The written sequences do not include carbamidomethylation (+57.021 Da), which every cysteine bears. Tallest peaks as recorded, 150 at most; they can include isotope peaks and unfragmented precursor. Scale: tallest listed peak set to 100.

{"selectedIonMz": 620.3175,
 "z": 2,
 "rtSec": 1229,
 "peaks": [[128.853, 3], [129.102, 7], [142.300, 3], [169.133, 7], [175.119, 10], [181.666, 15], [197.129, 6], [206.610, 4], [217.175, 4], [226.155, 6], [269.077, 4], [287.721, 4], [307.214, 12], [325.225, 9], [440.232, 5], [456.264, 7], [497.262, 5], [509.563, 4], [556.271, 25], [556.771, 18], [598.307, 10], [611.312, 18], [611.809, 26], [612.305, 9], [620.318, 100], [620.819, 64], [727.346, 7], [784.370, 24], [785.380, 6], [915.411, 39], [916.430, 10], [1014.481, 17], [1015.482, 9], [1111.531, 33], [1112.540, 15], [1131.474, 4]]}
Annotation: y1 (175.119), y4 (440.232), y5 (497.262), y6 (598.307), y7 (727.346), y8 (784.370), y9 (915.411), y10 (1014.481), y11 (1111.531), y11++ (556.271), b2 (226.155), b3 (325.225), b4 (456.264), b3-H2O (307.214), prec-H2O++ (611.312), prec-NH3++ (611.809), prec++ (620.318), PV-CO internal (169.133), PV internal (197.129), y11++ M+1 (556.771), prec-NH3++ M+1 (612.305), prec++ M+1 (620.819), y8 M+1 (785.380), y10 M+1 (1015.482), y11 M+1 (1112.540)
Candidates, best first:
1) KPVMGETGGAHR	firm, 99%
Chemical formula: C51H86N18O16S
Error: +1.2 ppm
Intensity explained: 89%
Cleavages seen: 9 of 11
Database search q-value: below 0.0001
From protein: Cell division protein FtsZ (ftsZ, P9WN95)
Species: Mycobacterium tuberculosis
Observed mass: 1238.620 Da

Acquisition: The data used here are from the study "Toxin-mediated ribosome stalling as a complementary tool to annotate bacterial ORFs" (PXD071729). The material is from Mycobacterium tuberculosis H37Rv. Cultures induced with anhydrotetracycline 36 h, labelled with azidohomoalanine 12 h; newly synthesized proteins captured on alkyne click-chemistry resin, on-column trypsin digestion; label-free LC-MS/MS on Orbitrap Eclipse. Digest: trypsin. Tandem mass spectra were obtained on Orbitrap Eclipse.